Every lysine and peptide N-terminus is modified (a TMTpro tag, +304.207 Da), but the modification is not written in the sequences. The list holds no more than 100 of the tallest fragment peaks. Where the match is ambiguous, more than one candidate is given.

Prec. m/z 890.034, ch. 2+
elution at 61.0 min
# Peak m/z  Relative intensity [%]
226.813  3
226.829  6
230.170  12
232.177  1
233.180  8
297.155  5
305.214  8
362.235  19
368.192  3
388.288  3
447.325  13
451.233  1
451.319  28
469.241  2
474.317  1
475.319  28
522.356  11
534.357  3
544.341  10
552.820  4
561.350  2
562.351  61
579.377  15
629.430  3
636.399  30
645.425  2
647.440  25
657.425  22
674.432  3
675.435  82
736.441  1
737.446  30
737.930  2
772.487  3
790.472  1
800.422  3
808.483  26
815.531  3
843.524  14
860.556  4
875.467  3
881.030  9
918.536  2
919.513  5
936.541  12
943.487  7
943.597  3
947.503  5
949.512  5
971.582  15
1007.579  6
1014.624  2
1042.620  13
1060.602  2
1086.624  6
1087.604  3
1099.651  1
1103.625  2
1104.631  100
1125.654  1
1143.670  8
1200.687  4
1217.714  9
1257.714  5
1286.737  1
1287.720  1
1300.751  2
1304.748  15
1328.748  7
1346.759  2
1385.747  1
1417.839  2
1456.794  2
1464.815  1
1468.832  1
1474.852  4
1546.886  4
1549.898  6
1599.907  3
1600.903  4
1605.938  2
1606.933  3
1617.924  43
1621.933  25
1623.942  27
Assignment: GISLPAQATGGAK
Match probability: 99%
Molecular formula: C66[13C]14H137N17[15N]4O23; Intensity explained: 76%; Backbone bonds with an ion: 12 of 12; Measured neutral mass: 1778.053 Da; Order not shown by the fragments: none
Peak annotations: y1 at 451.319 | y2 at 522.356 | y3 at 579.377 | y4 at 636.399 | y5 at 737.446 | y6 at 808.483 | y7 at 936.541 | y8 at 1007.579 | y9 at 1104.631 | y9 2+ at 552.820 | y10 at 1217.714 | y11 at 1304.748 | y12 at 1417.839 | b1 at 362.235 | b2 at 475.319 | b3 at 562.351 | b4 at 675.435 | b5 at 772.487 | b6 at 843.524 | b7 at 971.582 | b8 at 1042.620 | b9 at 1143.670 | b10 at 1200.687 | b11 at 1257.714 | b12 at 1328.748 | y6-H2O at 790.472 | y7-H2O at 918.536 | y7-NH3 at 919.513 | y9-H2O at 1086.624 | y9-NH3 at 1087.604 | y11-H2O at 1286.737 | y11-NH3 at 1287.720 | b3-H2O at 544.341 | b4-H2O at 657.425 | b9-H2O at 1125.654 | a2 at 447.325 | a3 at 534.357 | a4 at 647.440 | a6 at 815.531 | a8 at 1014.624 | a12 at 1300.751 | precursor-H2O 2+ at 881.030 | internal-PAQ at 297.155 | internal-PAQA at 368.192 | internal-PAQAT at 469.241 | intact tag at 305.214

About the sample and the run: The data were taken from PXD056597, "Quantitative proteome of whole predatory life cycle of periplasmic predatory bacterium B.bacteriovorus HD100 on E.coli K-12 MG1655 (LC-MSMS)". Source organism: Bdellovibrio bacteriovorus HD100. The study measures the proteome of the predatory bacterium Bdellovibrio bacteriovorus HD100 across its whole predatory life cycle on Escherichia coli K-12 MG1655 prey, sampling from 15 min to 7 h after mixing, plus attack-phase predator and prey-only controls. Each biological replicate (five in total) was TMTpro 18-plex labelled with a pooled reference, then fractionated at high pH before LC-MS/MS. Sample conditions: strain: HD100 and K-12 MG1655; material: cell pellet; genotype: wild type; medium: Ca/HEPES buffer. Proteins were digested with trypsin. MS instrument: Orbitrap Fusion Lumos.